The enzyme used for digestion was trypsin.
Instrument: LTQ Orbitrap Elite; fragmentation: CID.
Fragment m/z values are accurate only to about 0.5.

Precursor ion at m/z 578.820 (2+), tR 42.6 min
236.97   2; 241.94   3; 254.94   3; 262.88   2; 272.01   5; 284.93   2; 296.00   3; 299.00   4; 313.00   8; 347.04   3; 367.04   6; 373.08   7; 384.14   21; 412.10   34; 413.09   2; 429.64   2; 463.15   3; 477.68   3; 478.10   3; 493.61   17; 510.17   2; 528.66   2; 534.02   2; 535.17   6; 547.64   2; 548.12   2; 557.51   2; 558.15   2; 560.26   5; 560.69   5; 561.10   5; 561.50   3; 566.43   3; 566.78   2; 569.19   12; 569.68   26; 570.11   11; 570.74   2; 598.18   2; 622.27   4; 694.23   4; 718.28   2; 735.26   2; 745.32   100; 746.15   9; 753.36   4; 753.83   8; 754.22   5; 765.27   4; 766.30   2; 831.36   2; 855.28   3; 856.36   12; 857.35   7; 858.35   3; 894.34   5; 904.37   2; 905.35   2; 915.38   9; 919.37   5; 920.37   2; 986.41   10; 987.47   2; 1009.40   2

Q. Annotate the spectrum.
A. 299.00 [b4], 384.14 [a5], 412.10 [b5], 413.09 [b5 isotope], 478.10 [y4], 493.61 [y10++], 535.17 [y5], 569.68 [precursor-H2O++], 622.27 [b7], 745.32 [y7], 746.15 [y7 isotope], 915.38 [y9], 986.41 [y10], 987.47 [y10 isotope]

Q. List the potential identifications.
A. AVAGLPLGSSER
Probability: 99%

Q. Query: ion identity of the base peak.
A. The annotation at m/z 745.32 is y7, which stands for the last 7 residues (PLGSSER), charge 1+.

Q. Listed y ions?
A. y4, y5, y7, y9 and y10.